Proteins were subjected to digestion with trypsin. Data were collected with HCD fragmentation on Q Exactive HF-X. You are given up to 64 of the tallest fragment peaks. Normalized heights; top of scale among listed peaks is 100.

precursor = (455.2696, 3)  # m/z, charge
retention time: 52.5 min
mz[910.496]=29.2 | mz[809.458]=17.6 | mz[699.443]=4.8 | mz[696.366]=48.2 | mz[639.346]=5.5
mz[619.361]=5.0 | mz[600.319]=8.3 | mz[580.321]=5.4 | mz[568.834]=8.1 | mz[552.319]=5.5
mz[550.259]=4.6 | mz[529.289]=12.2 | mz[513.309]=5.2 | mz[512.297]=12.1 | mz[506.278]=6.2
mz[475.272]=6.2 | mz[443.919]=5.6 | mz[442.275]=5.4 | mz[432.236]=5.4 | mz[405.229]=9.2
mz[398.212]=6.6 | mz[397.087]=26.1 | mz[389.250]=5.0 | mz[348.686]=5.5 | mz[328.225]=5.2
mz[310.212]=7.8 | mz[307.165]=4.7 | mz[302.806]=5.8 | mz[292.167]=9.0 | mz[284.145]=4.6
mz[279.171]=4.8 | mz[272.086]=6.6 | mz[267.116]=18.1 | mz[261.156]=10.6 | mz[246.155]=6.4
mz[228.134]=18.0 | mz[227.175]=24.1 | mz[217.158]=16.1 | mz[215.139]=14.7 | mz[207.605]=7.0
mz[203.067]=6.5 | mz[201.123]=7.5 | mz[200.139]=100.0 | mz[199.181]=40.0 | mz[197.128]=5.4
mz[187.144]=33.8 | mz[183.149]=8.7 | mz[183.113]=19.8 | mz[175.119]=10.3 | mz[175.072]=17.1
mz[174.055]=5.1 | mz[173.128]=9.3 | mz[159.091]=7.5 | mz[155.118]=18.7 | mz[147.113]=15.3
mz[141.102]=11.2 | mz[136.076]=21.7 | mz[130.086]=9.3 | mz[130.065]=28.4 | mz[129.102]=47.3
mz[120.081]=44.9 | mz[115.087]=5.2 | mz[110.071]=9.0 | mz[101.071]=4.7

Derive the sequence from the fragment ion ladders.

Given a precursor m/z of 455.2696 and a charge of 3+, the neutral mass equals 1362.787 Da.

y ladder (C-terminus first), start = water + proton (19.018):
y1 147.113: +128.095 = K
y2 261.156: +114.043 = N
y3 389.250: +128.094 = K
y4 552.319: +163.069 = Y
y5 639.346: +87.027 = S
y6 696.366: +57.020 = G
y7 809.458: +113.092 = L/I
y8 910.496: +101.038 = T
The last y ion falls 453.30 short of MH+, which corresponds to a gap (residues unknown)

Reading, N- to C-terminus: [gap 453.30]TLGSYKNK (unresolved stretches are given as masses). Any L could be I.

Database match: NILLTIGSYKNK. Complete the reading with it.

- NILL: calculated 453.295, observed 453.30
The whole peptide comes to 1362.787 Da, against 1362.787 measured.

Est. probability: 99%
Assignments:
y1-H2O 129.102
y1-NH3 130.086
imm(Y) 136.076
y1 147.113
a2 200.139
b2 228.134
y2 261.156
int LLT-H2O 310.212
int LLT 328.225
y6^2+ 348.686
y3 389.250
y7^2+ 405.229
y9^2+ 512.297
y4 552.319
y10^2+ 568.834
y5 639.346
y6 696.366
y7 809.458
y8 910.496